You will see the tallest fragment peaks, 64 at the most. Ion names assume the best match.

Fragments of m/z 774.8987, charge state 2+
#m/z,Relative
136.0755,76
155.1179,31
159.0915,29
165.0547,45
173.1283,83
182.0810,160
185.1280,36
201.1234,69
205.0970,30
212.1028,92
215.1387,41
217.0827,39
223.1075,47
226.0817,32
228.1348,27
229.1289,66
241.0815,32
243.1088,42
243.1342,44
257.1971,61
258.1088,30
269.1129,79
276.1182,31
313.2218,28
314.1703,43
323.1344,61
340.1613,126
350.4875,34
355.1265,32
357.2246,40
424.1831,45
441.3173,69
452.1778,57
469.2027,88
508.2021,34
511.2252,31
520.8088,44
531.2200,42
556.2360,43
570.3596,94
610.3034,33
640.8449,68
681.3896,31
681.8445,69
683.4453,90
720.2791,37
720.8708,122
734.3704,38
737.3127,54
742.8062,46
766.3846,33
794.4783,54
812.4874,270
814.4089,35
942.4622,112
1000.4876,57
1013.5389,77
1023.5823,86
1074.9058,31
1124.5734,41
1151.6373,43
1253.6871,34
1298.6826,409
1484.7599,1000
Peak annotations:
- 182.0810: y1 +Y
- 269.1129: y2 +S
- 737.3127: y6
- 257.1971: b2 +KK
- 441.3173: b4 +AL
- 570.3596: b5 +E
- 683.4453: b6 +L
- 812.4874: b7 +E
- 1023.5823: b9 +PN
- 1151.6373: b10 +Q
- 640.8449: b11^2 +E
- 508.2021: y4-H2O
- 720.2791: y6-NH3
- 794.4783: b7-H2O
- 766.3846: p-NH3^2
- 313.2218: int. KAL
- 314.1703: int. ALE
- 340.1613: int. PNQ
- 469.2027: int. EPNQ
- 556.2360: int. PNQES
- 136.0755: imm. Y
Best candidate: KKALELEPNQESY
Match confidence: near certain, 99%
Mods: none | Formula: C68H109N17O24 | Intensity explained: 33% | Bond coverage: 9 of 12 | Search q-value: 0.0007 | Organism: Caenorhabditis elegans | Order not fixed by the main ion series: A3-L4, P8-N9

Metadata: Taxonomy: Caenorhabditis elegans. Conditions of this sample: strain: syp-4::ha(ie29); gfp::cosa-1(meIs8); genotype: HA-tagged SYP-4, GFP-tagged COSA-1; material: meiotic nuclei from germline; time: young adult (48 hours after L1); medium: peptone-enriched nematode growth medium with E. coli OP50; treatment: bait: anti-HA antibody (SYP-4::HA); extract: anti-HA immunoprecipitation, in-gel digestion. The proteins had been digested by chymotrypsin.